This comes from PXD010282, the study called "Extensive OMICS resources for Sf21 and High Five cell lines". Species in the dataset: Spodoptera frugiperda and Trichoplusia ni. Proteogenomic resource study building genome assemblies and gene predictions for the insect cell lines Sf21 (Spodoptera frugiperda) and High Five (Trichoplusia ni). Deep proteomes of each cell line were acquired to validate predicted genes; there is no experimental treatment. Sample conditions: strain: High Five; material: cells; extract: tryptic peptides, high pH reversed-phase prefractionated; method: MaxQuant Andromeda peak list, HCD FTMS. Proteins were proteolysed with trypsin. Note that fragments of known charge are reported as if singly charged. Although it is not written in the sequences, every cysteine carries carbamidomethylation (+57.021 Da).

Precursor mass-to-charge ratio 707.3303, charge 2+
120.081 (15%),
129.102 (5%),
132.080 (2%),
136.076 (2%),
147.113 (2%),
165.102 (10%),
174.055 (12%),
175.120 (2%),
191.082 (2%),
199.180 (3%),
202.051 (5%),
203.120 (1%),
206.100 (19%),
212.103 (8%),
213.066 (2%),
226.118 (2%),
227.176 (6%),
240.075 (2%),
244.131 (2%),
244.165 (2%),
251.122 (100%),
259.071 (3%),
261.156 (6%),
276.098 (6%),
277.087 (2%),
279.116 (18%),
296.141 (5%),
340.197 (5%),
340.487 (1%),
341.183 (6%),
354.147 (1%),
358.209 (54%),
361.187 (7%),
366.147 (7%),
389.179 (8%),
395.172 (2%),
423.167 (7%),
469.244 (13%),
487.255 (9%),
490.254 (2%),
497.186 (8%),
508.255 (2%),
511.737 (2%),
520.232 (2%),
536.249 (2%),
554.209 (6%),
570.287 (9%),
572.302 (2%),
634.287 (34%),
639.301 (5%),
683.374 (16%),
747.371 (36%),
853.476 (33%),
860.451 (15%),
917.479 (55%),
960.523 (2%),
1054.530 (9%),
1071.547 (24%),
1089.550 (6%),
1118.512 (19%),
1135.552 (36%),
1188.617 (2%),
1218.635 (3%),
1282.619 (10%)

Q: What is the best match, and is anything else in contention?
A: MFW[+31.9898]GLIM[+15.9949]EPNK
Reliability: 90%

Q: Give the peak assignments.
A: y1 (147.113); y2 (261.156); y3 (358.209); y4 (487.255); y5 (634.287); y6 (747.371); y7 (860.451); y8 (917.479); y9 (1135.552); y10 (1282.619); b2 (279.116); b3 (497.186); b4 (554.209); y1-H2O (129.102); y2-NH3 (244.131); y3-H2O (340.197); y3-NH3 (341.183); y4-H2O (469.244); y5-CH4SO (570.287); y6-CH4SO (683.374); y8-CH4SO (853.476); y9-CH4SO (1071.547); y9-NH3 (1118.512); a2 (251.122); internal-LI-CO (199.180); internal-PN (212.103); internal-LI (227.176); internal-W[+31.9898]G (276.098); internal-M[+15.9949]E (277.087); internal-FW[+31.9898] (366.147); internal-W[+31.9898]GL (389.179); internal-FW[+31.9898]G (423.167); internal-FW[+31.9898]GL (536.249); imm(F) (120.081)

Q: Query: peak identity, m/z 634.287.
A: The peak at m/z 634.287 is assigned to y5, which represents the last 5 residues (MEPNK), charge 1+.

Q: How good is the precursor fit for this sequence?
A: Against the calculated m/z of 707.3307, the error is -0.6 ppm.

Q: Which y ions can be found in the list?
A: y1, y2, y3, y4, y5, y6, y7, y8, y9 and y10.